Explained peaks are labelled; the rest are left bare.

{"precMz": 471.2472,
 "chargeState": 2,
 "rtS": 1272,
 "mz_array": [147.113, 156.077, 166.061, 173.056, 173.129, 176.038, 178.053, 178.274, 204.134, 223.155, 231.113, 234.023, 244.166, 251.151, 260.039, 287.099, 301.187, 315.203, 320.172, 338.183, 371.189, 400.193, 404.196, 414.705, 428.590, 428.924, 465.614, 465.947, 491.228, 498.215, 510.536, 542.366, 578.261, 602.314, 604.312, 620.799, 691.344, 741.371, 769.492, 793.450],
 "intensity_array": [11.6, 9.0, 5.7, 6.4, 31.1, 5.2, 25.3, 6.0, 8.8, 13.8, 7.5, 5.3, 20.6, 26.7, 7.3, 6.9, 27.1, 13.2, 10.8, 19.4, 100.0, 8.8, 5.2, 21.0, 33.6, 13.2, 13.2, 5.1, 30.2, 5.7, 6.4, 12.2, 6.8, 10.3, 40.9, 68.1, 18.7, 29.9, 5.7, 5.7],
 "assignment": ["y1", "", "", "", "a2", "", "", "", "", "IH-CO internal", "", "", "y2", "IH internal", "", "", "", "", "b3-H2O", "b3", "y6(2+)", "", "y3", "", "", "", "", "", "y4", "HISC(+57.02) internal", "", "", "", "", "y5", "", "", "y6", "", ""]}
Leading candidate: SIHISC(+57.02)PK - 99%
Mods: carbamidomethylation on C6; Chemical formula: C40H68N12O12S; Monoisotopic mass: 940.4800 Da; Mass error: -0.2 ppm; From protein: Proteasomal ATPase-associated factor 1 (PAAF1, Q9BRP4); Location: 66-73; Protein's organism: Homo sapiens; Measured neutral mass: 940.480 Da; Stretches of unproven order: S1-I2

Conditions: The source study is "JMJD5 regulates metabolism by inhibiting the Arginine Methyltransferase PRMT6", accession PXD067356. Species in the dataset: Homo sapiens and Mus musculus. Sample details: genotype: JMJD5 wild type. The digest was prepared with trypsin. Fragmentation was carried out by HCD, with Orbitrap Fusion Lumos as the instrument.